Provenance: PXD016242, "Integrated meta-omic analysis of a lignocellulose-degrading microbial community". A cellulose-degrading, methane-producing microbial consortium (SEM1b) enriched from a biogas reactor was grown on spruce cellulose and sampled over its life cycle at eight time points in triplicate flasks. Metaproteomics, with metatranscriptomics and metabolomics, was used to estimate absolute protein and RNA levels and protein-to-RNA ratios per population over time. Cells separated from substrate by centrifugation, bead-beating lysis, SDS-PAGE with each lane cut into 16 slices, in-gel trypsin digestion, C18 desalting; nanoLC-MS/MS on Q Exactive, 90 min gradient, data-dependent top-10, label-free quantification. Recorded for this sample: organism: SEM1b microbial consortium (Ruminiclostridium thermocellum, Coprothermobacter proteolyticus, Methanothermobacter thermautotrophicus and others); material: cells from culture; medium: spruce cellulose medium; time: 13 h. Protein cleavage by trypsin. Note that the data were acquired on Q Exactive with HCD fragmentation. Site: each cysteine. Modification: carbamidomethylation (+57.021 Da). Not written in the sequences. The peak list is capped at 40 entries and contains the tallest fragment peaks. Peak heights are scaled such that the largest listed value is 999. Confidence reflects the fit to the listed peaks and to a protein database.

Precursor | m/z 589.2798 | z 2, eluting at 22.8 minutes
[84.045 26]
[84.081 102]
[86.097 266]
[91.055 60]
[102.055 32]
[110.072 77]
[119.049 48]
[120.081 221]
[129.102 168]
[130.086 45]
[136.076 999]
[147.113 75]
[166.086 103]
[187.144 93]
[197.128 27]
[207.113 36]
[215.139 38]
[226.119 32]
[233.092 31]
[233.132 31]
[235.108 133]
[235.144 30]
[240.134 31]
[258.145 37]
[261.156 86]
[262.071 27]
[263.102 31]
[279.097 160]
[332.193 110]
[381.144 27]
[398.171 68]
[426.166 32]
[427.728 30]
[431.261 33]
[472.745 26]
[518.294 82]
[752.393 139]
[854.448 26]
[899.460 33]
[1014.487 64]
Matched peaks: 84.081 [K-NH3 immonium], 120.081 [F immonium], 129.102 [y(1)-H2O+], 130.086 [y(1)-NH3+], 136.076 [Y immonium], 147.113 [y(1)+], 207.113 [int(YA-CO)], 235.108 [int(YA)], 240.134 [int(ASV-H2O)], 258.145 [int(ASV)], 261.156 [y(2)+], 262.071 [b(2)-NH3+], 263.102 [int(N(deam)F)], 279.097 [b(2)+], 332.193 [y(3)+], 398.171 [a(3)+], 426.166 [b(3)+], 431.261 [y(4)+], 518.294 [y(5)+], 752.393 [y(7)+], 899.460 [y(8)+], 1014.487 [y(9)+]
Proposed peptide: YN(deam)FYASVANK
How sure: almost certain
Other possibilities: n/a
Precursor error: -0.1 ppm; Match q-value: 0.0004; Source protein: Rubrerythrin (Cthe_0860, A3DDR5); Precursor neutral mass: 1176.545 Da; Order taken from the database: Y4-A5